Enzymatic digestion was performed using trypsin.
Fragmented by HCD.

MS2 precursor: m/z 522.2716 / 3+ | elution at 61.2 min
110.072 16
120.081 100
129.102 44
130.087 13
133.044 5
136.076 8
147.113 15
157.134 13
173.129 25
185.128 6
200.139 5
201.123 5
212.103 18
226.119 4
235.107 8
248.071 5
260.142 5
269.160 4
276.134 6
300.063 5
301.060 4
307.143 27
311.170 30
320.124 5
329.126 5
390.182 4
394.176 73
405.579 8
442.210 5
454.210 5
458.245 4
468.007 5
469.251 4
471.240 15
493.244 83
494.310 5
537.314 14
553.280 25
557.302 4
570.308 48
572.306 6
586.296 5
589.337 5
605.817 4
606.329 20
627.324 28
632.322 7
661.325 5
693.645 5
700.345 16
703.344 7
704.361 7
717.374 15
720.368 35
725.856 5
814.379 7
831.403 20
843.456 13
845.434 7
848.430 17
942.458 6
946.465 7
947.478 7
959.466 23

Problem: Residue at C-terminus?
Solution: That is lysine (K).

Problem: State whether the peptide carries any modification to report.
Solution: Modified: yes (carbamidomethylation on C12).

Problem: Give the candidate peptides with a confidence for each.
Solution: KMPNVFQNLVSC[Carbamidomethyl]K
Conf.: 0.99

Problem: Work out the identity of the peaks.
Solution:
120.08 immonium F
129.10 y1-H2O
130.09 y1-NH3
133.04 immonium C(cam)
147.11 y1
212.10 internal PN
248.07 internal SC[Carbamidomethyl]
260.14 b2
276.13 internal FQ
307.14 y2
311.17 internal PNV
394.18 y3
442.21 internal MPNV
454.21 b4-NH3
471.24 b4
493.24 y4
553.28 b5-NH3
570.31 b5
586.30 internal PNVFQ
606.33 y5
700.35 b6-NH3
703.34 y6-NH3
717.37 b6
720.37 y6
831.40 y7-NH3
845.43 b7
848.43 y7
942.46 b8-NH3

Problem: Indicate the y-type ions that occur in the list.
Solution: y1, y2, y3, y4, y5, y6 and y7.

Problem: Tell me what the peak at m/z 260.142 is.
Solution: You are looking at b2 at m/z 260.142, which corresponds to the first 2 residues (KM), charge 1+.